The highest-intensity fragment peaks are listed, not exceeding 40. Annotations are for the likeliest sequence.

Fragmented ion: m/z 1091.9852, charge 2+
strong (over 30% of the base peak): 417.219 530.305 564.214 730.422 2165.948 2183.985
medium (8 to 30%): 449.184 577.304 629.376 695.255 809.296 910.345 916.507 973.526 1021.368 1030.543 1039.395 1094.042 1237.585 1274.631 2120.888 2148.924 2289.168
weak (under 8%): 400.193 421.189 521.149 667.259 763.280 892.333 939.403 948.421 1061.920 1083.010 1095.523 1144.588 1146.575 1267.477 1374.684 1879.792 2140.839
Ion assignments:
- y3, 417.22
- y4, 530.31
- y5, 629.38
- y6, 730.42
- y7, 916.51
- y8, 973.53
- y9, 1030.54
- y10, 1144.59
- y12, 1374.68
- b3, 449.18
- b4, 564.21
- b5, 695.26
- b6, 809.30
- b7, 910.35
- b8, 1039.40
- b11, 1267.48
- y3-NH3, 400.19
- y16-NH3++, 939.40
- b7-H2O, 892.33
- b8-H2O, 1021.37
- a3, 421.19
- a5, 667.26
- internal-C[+57.0215]DMN, 521.15
Leading candidate: [+26.0157]-VYC[+57.0215]DMNTENGGWTVIQNR - high
Error: -0.6 ppm
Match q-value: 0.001
Protein match: Fibrinogen beta chain (FGB, P02675)
Residues: 268-285
Order not shown by the fragments: V1-C3, Q16-R18

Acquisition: Derived from Homo sapiens. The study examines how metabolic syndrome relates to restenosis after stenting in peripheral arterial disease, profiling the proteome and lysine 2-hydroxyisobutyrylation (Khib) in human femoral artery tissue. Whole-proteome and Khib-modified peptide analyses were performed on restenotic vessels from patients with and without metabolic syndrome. Tissue ground in liquid nitrogen, lysed in Triton X-100 buffer with protease inhibitors, acetone precipitated, trypsin digested, reduced and alkylated, desalted on Strata X SPE; Khib peptide enrichment for the modification analysis; timsTOF Pro LC-MS/MS. The peptides result from digestion with trypsin. The data come from timsTOF Pro. Fragment m/z values are singly charged equivalents where a charge could be assigned, and as recorded otherwise.